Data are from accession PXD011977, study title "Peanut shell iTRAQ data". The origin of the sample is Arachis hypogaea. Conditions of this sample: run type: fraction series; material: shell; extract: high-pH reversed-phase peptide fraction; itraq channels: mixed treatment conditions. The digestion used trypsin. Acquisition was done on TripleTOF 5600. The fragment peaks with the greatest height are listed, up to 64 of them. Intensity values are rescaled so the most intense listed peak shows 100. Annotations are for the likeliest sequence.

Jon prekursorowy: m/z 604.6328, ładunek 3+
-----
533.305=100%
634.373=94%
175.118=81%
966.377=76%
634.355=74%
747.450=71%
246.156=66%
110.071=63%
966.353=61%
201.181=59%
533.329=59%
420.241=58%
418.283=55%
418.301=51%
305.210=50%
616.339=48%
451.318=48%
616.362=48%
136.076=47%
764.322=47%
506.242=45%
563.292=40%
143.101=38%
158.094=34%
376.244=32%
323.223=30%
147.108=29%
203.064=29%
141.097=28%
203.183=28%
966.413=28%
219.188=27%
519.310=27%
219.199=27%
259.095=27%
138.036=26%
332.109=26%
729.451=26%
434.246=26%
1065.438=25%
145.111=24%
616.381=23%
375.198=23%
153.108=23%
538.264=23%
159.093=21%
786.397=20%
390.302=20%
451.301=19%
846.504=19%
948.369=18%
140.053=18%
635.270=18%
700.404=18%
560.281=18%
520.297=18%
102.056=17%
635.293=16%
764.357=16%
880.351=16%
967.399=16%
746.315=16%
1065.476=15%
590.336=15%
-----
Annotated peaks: 175.118 [y1+], 246.156 [y2+], 375.198 [y3+], 506.242 [y4+], 635.293 [y5+], 764.322 [y6+], 966.377 [y8+], 1065.438 [y9+], 418.301 [b1+], 533.329 [b2+], 634.373 [b3+], 747.450 [b4+], 158.094 [y1-NH3+], 746.315 [y6-H2O+], 948.369 [y8-H2O+], 616.362 [b3-H2O+], 729.451 [b4-H2O+], 390.302 [a1+], 332.109 [int SDE], 102.056 [immonium E], 305.210 [tag ion]
Match: [iTRAQ8plex]-IDTLVSDEEMEAR
ID confidence: near certain, 99%
Chemical formula: C68[13C]7H126N19[15N]O29S
Intensity explained: 39%
Residues the ladder does not order: S6-D7